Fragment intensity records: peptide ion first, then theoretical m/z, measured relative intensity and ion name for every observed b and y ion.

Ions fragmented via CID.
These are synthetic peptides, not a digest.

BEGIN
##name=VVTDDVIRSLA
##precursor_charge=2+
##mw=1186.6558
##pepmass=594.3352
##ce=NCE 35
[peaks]
(199.144,73) b_2
(203.139,18) y_2
(290.171,36) y_3
(300.192,36) b_3
(415.219,54) b_4
(444.743,145) y_8++
(446.272,309) y_4
(449.753,73) b_8++
(493.269,400) b_9++
(495.267,182) y_9++
(530.246,145) b_5
(544.801,54) y_10++
(549.811,999) b_10++
(559.356,236) y_5
(629.314,109) b_6
(658.425,54) y_6
(742.398,182) b_7
(773.452,73) y_7
(888.479,73) y_8
(898.499,218) b_8
(985.531,345) b_9
(989.526,400) y_9
END

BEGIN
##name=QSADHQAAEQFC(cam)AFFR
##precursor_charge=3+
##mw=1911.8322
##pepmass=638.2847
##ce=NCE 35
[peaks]
(322.187,227) y_2
(350.665,114) y_5++
(405.180,68) b_8++
(424.200,182) y_6++
(469.256,454) y_3
(488.229,204) y_7++
(533.731,363) b_10++
(539.221,45) b_5
(540.293,568) y_4
(552.750,68) y_8++
(588.269,91) y_9++
(607.265,272) b_11++
(623.787,159) y_10++
(667.279,23) b_6
(687.817,182) y_11++
(700.324,999) y_5
(722.799,182) b_13++
(738.317,45) b_7
(756.346,91) y_12++
(796.333,159) b_14++
(809.354,68) b_8
(813.860,23) y_13++
(847.392,795) y_6
(849.378,272) y_14++
(869.868,68) b_15++
(892.894,45) y_15++
(938.396,91) b_9
(975.451,272) y_7
(1066.455,45) b_10
(1104.493,136) y_8
(1175.530,68) y_9
(1246.567,45) y_10
END

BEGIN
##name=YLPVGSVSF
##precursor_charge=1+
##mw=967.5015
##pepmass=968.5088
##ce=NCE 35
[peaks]
(473.276,20) b_4
(496.240,20) y_5
(530.297,30) b_5
(617.329,60) b_6
(692.361,999) y_7
(716.398,260) b_7
(803.430,150) b_8
END

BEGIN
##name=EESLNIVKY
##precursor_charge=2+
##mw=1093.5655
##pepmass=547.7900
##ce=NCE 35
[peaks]
(182.081,341) y_1
(259.092,35) b_2
(310.176,999) y_2
(409.245,611) y_3
(418.747,47) y_7++
(457.253,153) b_8++
(522.329,247) y_4
(636.372,294) y_5
(686.336,59) b_6
(749.456,82) y_6
(785.404,259) b_7
(836.488,176) y_7
(913.499,223) b_8
END

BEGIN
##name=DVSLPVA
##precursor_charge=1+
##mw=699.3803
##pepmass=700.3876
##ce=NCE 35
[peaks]
(215.103,10) b_2
(286.176,999) y_3
(302.135,10) b_3
(399.260,50) y_4
(415.219,100) b_4
(486.292,70) y_5
(512.271,40) b_5
(611.340,260) b_6
END

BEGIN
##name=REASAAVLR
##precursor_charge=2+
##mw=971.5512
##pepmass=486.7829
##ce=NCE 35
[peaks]
(175.119,679) y_1
(258.132,20) b_5++
(286.151,100) b_2
(288.203,70) y_2
(293.651,20) b_6++
(308.692,20) y_6++
(343.185,30) b_7++
(344.211,30) y_7++
(357.188,60) b_3
(387.271,60) y_3
(399.727,40) b_8++
(408.732,20) y_8++
(444.220,90) b_4
(458.309,569) y_4
(515.257,70) b_5
(529.346,80) y_5
(586.294,400) b_6
(616.378,140) y_6
(685.363,999) b_7
(687.415,529) y_7
(798.447,909) b_8
(816.457,490) y_8
END

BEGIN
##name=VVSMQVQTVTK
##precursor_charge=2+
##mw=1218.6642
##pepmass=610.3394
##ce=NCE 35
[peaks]
(199.144,130) b_2
(248.160,80) y_2
(286.176,70) b_3
(347.229,80) y_3
(402.235,30) y_7++
(417.217,30) b_4
(448.277,230) y_4
(467.755,30) y_8++
(511.271,320) y_9++
(545.275,120) b_5
(560.805,40) y_10++
(576.335,280) y_5
(644.344,120) b_6
(675.404,280) y_6
(772.402,110) b_7
(803.462,320) y_7
(873.450,40) b_8
(934.503,140) y_8
(972.518,70) b_9
(1021.535,999) y_9
(1073.566,40) b_10
(1120.603,10) y_10
END

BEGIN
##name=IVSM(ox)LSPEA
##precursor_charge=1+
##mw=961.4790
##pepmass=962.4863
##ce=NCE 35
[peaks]
(316.150,98) y_3
(403.182,56) y_4
(447.227,113) b_4
(516.266,366) y_5
(560.311,155) b_5
(647.343,971) b_6
(663.302,42) y_6
(744.396,84) b_7
(750.334,338) y_7
(849.402,28) y_8
(873.439,999) b_8
END

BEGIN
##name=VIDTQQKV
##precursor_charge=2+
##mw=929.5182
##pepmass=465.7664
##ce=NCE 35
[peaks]
(213.160,270) b_2
(246.181,40) y_2
(328.187,70) b_3
(374.240,30) y_3
(407.227,170) b_7++
(416.232,50) y_7++
(429.234,30) b_4
(502.298,20) y_4
(557.293,40) b_5
(603.346,100) y_5
(685.352,80) b_6
(718.373,999) y_6
(813.446,60) b_7
(831.457,40) y_7
END